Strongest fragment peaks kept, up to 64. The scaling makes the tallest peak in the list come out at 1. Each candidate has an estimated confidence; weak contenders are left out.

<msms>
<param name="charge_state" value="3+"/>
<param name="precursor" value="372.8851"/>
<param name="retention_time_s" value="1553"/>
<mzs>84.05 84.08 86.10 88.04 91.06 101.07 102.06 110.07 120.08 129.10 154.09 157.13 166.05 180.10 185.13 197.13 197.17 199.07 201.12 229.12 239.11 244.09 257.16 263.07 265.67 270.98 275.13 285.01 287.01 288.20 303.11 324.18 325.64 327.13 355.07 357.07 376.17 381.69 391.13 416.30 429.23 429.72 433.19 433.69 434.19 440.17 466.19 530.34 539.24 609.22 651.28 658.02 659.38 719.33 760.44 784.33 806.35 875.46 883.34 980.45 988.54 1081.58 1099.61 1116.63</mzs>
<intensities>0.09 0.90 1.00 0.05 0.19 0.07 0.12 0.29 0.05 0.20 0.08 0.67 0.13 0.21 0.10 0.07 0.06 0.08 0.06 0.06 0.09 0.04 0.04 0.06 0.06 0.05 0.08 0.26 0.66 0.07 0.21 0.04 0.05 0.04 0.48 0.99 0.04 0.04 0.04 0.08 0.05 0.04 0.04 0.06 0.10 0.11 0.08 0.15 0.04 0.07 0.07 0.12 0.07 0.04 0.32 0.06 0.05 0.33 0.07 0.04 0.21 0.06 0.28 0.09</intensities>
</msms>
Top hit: KLDTENKRL
Probability correct: 99%
Elemental formula: C47H85N15O16
Calculated mass: 1115.6299 Da
Intensity explained: 35%
Cleavages seen: 7 of 8
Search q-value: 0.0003
Source protein: Nephrocystin-3 (NPHP3, Q7Z494)
Protein positions: 118-126
Protein's organism: Homo sapiens
Residues whose order the peaks leave open: R8-L9
What each peak is: 86.10 (imm L/I), 84.08 (imm K-NH3), 875.46 (y7), 760.44 (y6), 988.54 (y8), 530.34 (y4), 102.06 (imm E), 84.05 (imm E-H2O), 1116.63 (precursor), 416.30 (y3), 659.38 (y5), 288.20 (y2), 265.67 (y4++), 429.23 (y7-H2O++), 88.04 (imm D), 429.72 (y7-NH3++), 257.16 (y4-NH3++)

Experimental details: The sample was obtained from Homo sapiens. Recorded for this sample: extract: MHC class I immunoprecipitated peptides. No digest: the peptides were measured without adding a protease. Recorded on orbitrap.